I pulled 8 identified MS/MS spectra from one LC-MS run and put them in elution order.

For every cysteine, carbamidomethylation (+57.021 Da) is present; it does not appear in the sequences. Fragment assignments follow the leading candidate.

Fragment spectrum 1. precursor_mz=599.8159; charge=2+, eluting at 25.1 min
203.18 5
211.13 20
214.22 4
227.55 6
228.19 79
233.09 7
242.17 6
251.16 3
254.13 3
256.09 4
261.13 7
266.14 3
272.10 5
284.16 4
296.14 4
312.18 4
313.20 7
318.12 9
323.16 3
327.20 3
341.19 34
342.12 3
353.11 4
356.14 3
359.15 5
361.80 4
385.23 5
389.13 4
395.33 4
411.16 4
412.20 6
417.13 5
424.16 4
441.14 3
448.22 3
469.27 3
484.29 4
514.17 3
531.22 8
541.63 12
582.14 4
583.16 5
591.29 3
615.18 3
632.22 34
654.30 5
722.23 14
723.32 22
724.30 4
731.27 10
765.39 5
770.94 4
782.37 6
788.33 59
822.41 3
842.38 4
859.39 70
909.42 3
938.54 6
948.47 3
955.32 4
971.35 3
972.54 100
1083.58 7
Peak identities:
233.09 → a2
261.13 → b2
266.14 → y2-H2O
284.16 → y2
318.12 → b3
385.23 → y3
389.13 → a4
417.13 → b4
484.29 → y4
654.30 → y6
765.39 → y7-NH3
782.37 → y7
938.54 → y9
Leading candidate: MEGVQAVVTHK [probable]
Modified residues: none
Precursor mass error: -0.3 ppm
Source protein: Probable xanthine dehydrogenase subunit D (pucD, O32144)
Protein's organism: Bacillus subtilis

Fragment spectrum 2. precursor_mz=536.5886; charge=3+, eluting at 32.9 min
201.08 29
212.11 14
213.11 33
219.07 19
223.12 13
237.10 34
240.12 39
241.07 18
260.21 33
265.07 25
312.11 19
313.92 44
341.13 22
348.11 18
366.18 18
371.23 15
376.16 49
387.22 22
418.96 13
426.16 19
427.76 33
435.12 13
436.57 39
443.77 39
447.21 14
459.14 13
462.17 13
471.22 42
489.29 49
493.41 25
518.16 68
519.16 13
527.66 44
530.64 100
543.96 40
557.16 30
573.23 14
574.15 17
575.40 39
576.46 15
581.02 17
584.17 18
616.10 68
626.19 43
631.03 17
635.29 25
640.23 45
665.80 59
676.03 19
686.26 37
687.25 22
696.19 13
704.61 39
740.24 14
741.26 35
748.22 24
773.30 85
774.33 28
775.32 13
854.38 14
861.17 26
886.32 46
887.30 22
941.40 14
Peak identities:
312.11 → y2
341.13 → b3-H2O
387.22 → y6^2+
426.16 → y3
443.77 → y7^2+
462.17 → b8^2+
493.41 → y8^2+
530.64 → parent-H2O^3+
543.96 → y9^2+
557.16 → y4
676.03 → y11^2+
686.26 → y5
740.24 → y12^2+
773.30 → y6
774.33 → y6 iso1
886.32 → y7
887.30 → y7 iso1
Leading candidate: EQTYTVLSEMNHR [secure]
Modified residues: none
Precursor mass error: +1.9 ppm
Source protein: Putative transport protein YubA (yubA, O32086)
Protein's organism: Bacillus subtilis

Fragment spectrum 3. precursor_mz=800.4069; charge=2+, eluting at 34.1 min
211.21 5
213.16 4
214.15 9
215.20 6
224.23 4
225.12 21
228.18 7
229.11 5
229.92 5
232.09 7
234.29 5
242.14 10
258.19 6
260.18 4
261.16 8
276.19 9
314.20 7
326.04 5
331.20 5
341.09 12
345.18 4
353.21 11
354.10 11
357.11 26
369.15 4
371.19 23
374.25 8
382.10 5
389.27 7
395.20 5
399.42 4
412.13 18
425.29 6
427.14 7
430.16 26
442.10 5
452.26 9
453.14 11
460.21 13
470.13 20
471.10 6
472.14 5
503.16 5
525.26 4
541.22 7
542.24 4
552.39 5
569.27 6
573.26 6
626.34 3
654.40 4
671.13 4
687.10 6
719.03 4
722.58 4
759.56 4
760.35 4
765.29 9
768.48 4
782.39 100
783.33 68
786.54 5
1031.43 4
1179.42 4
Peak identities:
225.12 → b2
242.14 → y2-H2O
260.18 → y2
357.11 → y3
453.14 → b4-H2O
552.39 → b5-H2O
573.26 → y5
768.48 → b7-H2O
786.54 → b7
Leading candidate: HSVM[Oxidation]VTDLQTDPLK [probable]
Modified residues: oxidation on M4
Precursor mass error: +1.1 ppm
Source protein: General stress protein Ctc (ctc, P14194)
Protein's organism: Bacillus subtilis

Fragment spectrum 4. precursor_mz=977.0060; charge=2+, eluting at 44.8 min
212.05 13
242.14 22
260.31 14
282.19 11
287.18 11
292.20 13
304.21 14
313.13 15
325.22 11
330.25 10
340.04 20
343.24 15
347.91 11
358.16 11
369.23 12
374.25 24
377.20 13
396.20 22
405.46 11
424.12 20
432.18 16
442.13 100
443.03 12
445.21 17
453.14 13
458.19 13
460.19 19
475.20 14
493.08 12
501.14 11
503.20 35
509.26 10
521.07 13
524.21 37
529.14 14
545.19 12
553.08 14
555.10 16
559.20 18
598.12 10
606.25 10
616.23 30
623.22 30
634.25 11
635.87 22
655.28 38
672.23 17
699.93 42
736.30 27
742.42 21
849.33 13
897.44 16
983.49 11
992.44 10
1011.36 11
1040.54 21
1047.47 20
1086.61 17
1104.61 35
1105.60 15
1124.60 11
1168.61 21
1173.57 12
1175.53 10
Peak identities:
292.20 → b3
377.20 → y3
432.18 → b5-H2O
503.20 → b6-H2O
521.07 → b6
524.21 → y4
606.25 → a7 or y5-NH3
616.23 → b7-H2O
623.22 → y5
634.25 → b7
736.30 → y6
849.33 → b10 or y7
1047.47 → y9
1104.61 → y10
1105.60 → y10 iso1
1175.53 → y11
Leading candidate: GAYGTALSGAGPTILVM[Oxidation]TEK [secure]
Modified residues: oxidation on M17
Precursor mass error: +2.5 ppm
Source protein: Homoserine kinase (thrB, P04948)
Protein's organism: Bacillus subtilis

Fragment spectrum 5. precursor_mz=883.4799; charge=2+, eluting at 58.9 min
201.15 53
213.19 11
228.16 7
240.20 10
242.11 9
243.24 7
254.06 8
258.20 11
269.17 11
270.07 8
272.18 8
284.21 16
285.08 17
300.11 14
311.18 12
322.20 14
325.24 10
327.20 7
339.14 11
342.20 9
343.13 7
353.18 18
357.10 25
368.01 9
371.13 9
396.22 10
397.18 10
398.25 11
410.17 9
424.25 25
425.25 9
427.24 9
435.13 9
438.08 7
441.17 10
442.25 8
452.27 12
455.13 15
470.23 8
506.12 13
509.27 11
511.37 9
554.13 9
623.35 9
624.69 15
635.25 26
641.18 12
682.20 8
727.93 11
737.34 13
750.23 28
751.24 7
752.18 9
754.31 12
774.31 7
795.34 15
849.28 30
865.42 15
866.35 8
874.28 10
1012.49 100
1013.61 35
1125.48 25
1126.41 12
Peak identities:
201.15 → b2
272.18 → a3
300.11 → b3
322.20 → y2
339.14 → b4-H2O
357.10 → b4
435.13 → y3
452.27 → b5-H2O
470.23 → b5
506.12 → y4
509.27 → b6-H2O
623.35 → b7-H2O
635.25 → y5
641.18 → b7
737.34 → b8-NH3
750.23 → y6
751.24 → y6 iso1
754.31 → b8
774.31 → y14-H2O^2+
849.28 → y7
874.28 → parent-H2O^2+
1012.49 → y8
1013.61 → y8 iso1
1125.48 → y9
1126.41 → y9 iso1
Leading candidate: TVVGLGNIYVDEALFR [secure]
Modified residues: none
Precursor mass error: +2.4 ppm
Source protein: Formamidopyrimidine-DNA glycosylase (mutM, O34403)
Protein's organism: Bacillus subtilis

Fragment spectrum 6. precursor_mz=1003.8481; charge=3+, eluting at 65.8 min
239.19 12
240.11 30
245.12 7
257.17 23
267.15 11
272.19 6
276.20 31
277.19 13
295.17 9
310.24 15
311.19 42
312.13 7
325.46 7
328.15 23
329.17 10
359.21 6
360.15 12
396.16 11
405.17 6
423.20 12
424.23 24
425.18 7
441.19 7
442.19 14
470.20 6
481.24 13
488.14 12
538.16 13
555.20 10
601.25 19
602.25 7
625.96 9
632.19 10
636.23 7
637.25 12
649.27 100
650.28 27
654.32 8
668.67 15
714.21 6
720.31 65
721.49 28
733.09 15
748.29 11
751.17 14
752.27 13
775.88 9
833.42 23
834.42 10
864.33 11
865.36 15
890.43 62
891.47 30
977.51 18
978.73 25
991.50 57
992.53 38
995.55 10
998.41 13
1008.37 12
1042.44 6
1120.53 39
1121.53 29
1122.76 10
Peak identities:
239.19 → b2-H2O
240.11 → b2-NH3
257.17 → b2
276.20 → y2
311.19 → b3-NH3
328.15 → b3
405.17 → y3
423.20 → b4-H2O
424.23 → b4-NH3
425.18 → b4-NH3 iso1
441.19 → b4
470.20 → a5
481.24 → b5-NH3
555.20 → b6
636.23 → b7-H2O
637.25 → b7-NH3
649.27 → y5
650.28 → y5 iso1
654.32 → b7
720.31 → y6
721.49 → y6 iso1
733.09 → b14-H2O^2+
833.42 → y7
834.42 → y7 iso1
864.33 → b9-H2O
890.43 → y8
891.47 → y8 iso1
977.51 → b10-H2O
991.50 → y9
992.53 → y9 iso1
995.55 → b10
1120.53 → y10
1121.53 → y10 iso1
Leading candidate: QQALGGVDLIKDDEIFFETGLAPFETR [secure]
Modified residues: none
Precursor mass error: +3.1 ppm
Source protein: 2,3-diketo-5-methylthiopentyl-1-phosphate enolase (mtnW, O31666)
Protein's organism: Bacillus subtilis

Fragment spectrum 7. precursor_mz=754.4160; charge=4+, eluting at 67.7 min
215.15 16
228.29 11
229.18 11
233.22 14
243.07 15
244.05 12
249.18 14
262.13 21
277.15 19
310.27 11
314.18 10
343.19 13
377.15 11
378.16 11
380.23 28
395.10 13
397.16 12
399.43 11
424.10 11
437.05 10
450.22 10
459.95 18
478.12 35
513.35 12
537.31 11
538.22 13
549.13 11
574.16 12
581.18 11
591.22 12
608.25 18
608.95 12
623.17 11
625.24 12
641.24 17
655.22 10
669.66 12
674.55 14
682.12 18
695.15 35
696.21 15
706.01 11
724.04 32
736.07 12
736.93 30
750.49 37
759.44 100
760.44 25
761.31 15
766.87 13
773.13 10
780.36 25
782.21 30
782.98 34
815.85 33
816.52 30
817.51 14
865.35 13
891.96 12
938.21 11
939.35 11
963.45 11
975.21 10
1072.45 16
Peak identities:
215.15 → y2-NH3
310.27 → b3
450.22 → y4
549.13 → y5
724.04 → b15^2+
759.44 → y7
760.44 → y7 iso1
780.36 → b16^2+
815.85 → b17^2+
1072.45 → b22^2+
Leading candidate: VPLIAVGSIHSADDALAVIENGIPLVAM[Oxidation]GR [probable]
Modified residues: oxidation on M28
Precursor mass error: +2.6 ppm
Source protein: Probable NADH-dependent flavin oxidoreductase YqiG (yqiG, P54524)
Protein's organism: Bacillus subtilis

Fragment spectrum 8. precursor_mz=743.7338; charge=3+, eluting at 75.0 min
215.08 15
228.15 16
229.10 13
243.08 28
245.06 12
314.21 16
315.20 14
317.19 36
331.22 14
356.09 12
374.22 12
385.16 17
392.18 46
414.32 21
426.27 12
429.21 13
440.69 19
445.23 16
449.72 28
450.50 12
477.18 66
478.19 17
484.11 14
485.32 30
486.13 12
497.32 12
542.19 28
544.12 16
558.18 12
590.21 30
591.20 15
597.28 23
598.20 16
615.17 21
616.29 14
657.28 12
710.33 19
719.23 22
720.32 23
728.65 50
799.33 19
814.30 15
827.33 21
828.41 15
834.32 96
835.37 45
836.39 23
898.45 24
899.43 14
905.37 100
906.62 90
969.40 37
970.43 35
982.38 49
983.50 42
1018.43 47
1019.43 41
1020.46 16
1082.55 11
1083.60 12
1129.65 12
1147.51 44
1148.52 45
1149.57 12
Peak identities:
228.15 → b3
243.08 → y2-NH3
317.19 → y3
440.69 → b11-H2O^2+
449.72 → b11^2+
477.18 → y4
478.19 → y4 iso1
485.32 → b12^2+
544.12 → b7
590.21 → y5
591.20 → y5 iso1
597.28 → b8-H2O or b14-H2O^2+
615.17 → b8
710.33 → b9-H2O
719.23 → y6
827.33 → b10
834.32 → y7
835.37 → y7 iso1
898.45 → b11
899.43 → b11 iso1
905.37 → y8
969.40 → b12
1018.43 → y9
1082.55 → b13
1147.51 → y10
Leading candidate: GLGSSAAAIVAAIELADELCGLK [secure]
Modified residues: only the fixed ones
Precursor mass error: +3.3 ppm
Source protein: Homoserine kinase (thrB, P04948)
Protein's organism: Bacillus subtilis

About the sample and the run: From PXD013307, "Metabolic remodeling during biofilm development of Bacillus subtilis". The specimen is from Bacillus subtilis subsp. subtilis NCIB 3610 = ATCC 6051 = DSM 10. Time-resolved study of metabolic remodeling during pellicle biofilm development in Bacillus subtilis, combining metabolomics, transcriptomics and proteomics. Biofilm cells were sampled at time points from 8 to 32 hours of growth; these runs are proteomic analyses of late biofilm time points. The sample: strain: NCIB 3610; material: pellicle biofilm cells; time: 32 h. Proteolytic enzyme: trypsin. The fragments were produced by HCD. MS2 resolution: low (0.5 m/z tolerance).